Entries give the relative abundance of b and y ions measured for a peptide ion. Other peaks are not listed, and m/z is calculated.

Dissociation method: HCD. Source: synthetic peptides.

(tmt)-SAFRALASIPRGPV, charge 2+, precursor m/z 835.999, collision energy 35
215.139[29] y2
272.160[26] y3
317.202[15] b1
388.239[14] b2
428.262[7] y4
473.787[7] b7²⁺
517.303[14] b8²⁺
525.314[49] y5
535.308[15] b3
573.845[32] b9²⁺
622.372[16] b10²⁺
638.398[13] y6
677.901[22] y13²⁺
691.409[39] b4
700.422[100] b11²⁺
725.430[9] y7
728.933[24] b12²⁺
777.459[18] b13²⁺
796.468[14] y8
875.530[9] b6
909.552[14] y9
946.567[9] b7
980.589[33] y10
1033.599[23] b8
1146.683[33] b9

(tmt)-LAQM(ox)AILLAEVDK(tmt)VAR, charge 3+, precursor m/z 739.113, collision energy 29
175.119[14] y1
246.156[3] y2
343.254[16] b1
351.745[100] y4²⁺
409.258[2] y5²⁺
414.291[4] b2
458.793[13] y6²⁺
523.314[2] y7²⁺
542.350[3] b3
558.832[8] y8²⁺
615.374[9] y9²⁺
671.916[8] y10²⁺
728.458[3] y11²⁺
760.422[15] b5
763.977[4] y12²⁺
817.509[8] y5
873.507[12] b6
901.524[6] y14²⁺
916.578[3] y6
936.057[3] b13²⁺
937.043[20] y15²⁺
985.592[9] b14²⁺
986.591[7] b7
1021.110[20] b15²⁺
1045.620[11] y7
1116.657[11] y8
1229.741[11] y9
1299.754[4] b10
1342.826[8] y10
1513.850[17] b12

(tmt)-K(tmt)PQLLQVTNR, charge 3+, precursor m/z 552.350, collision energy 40
175.119[39] y1
289.162[6] y2
294.218[32] b1²⁺
342.744[3] b2²⁺
390.210[10] y3
406.773[56] b3²⁺
463.315[50] b4²⁺
489.278[16] y4
519.857[40] b5²⁺
534.812[3] y9²⁺
583.887[50] b6²⁺
587.428[24] b1
617.337[24] y5
633.421[8] b7²⁺
683.945[2] b8²⁺
730.421[27] y6
812.539[4] b3
843.505[19] y7
925.624[4] b4
971.563[8] y8
1038.708[5] b5
1068.616[100] y9
1166.766[2] b6

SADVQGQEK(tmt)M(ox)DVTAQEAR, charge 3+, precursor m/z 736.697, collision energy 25
159.076[12] b2
175.119[6] y1
246.156[12] y2
274.103[59] b3
373.172[29] b4
501.230[18] b5
503.257[6] y4
574.294[12] y5
586.809[6] b9²⁺
660.327[6] b10²⁺
675.342[35] y6
697.369[24] y10²⁺
761.890[24] y11²⁺
767.374[6] b12²⁺
774.410[12] y7
825.920[12] y12²⁺
854.430[100] y13²⁺
889.437[12] y8
918.460[71] y14²⁺
967.994[6] y15²⁺
1017.486[6] b17²⁺
1025.507[12] y16²⁺
1036.473[12] y9

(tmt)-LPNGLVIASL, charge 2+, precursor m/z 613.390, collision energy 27
132.102[8] y1
219.134[29] y2
290.171[9] y3
343.254[5] b1
403.255[6] y4
611.371[7] b4
724.456[42] b5
823.524[100] b6
936.608[24] b7
1007.645[15] b8

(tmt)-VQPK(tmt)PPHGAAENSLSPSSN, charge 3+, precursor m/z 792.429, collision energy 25
133.061[2] y1
220.093[7] y2
307.125[3] y3
329.239[1] b1
404.178[62] y4
456.308[6] b4²⁺
457.297[3] b2
491.210[16] y5
604.294[1] y6
621.890[4] b7²⁺
685.919[3] b9²⁺
721.438[2] b10²⁺
842.980[7] b12²⁺
886.496[10] b13²⁺
911.608[2] b4
943.038[32] b14²⁺
986.554[100] b15²⁺
1078.597[5] b17²⁺